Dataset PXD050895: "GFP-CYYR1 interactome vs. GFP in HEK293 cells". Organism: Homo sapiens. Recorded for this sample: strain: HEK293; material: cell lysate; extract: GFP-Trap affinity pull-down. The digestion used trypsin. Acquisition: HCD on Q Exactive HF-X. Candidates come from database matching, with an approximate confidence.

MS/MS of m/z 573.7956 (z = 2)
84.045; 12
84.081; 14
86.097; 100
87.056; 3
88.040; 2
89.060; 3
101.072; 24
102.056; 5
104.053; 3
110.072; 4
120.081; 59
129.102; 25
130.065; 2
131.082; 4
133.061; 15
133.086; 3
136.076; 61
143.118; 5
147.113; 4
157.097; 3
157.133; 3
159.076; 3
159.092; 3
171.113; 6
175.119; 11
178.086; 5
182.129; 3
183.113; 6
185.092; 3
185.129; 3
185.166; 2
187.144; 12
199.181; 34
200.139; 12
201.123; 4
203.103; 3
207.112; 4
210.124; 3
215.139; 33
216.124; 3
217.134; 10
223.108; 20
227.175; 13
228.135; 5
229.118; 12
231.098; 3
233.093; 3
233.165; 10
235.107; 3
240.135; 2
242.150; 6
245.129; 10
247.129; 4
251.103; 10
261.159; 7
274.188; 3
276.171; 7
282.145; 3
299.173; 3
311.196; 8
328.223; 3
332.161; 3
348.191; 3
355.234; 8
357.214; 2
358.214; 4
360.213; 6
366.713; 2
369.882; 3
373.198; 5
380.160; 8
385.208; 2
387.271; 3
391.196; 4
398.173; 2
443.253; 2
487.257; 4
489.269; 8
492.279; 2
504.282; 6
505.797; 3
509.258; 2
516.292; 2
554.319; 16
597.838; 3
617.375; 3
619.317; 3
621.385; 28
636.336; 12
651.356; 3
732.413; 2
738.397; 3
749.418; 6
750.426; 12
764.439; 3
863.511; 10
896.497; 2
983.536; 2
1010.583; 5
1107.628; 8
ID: YSFLFKDLN
How sure: 99%
Modified residues: none
Molecular formula: C56H79N11O15
Matched intensity: 42%
Bonds covered: 6 of 8
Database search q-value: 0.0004
Protein's organism: Homo sapiens
Measured neutral mass: 1145.577 Da
Peaks accounted for: 84.08 (imm K-17) | 86.10 (imm L/I) | 87.06 (imm N) | 88.04 (imm D) | 120.08 (imm F) | 133.06 (y1) | 136.08 (imm Y) | 223.11 (a2) | 228.14 (y2-18) | 229.12 (y2-17) | 233.09 (b2-18) | 251.10 (b2) | 348.19 (SFL internal) | 357.21 (KDL internal) | 380.16 (b3-18) | 391.20 (FKD internal) | 398.17 (b3) | 489.27 (y4) | 504.28 (LFKD internal) | 619.32 (y5-17) | 636.34 (y5) | 749.42 (y6) | 896.50 (y7) | 983.54 (y8)
Probably co-isolated: LLQVASPFLEPHLVR [z=3] - 175.12 (y1) | 227.18 (b2) | 274.19 (y2) | 355.23 (b3) | 387.27 (y3) | 621.39 (y5) | 750.43 (y6) | 863.51 (y7) | 1010.58 (y8) | 1107.63 (y9)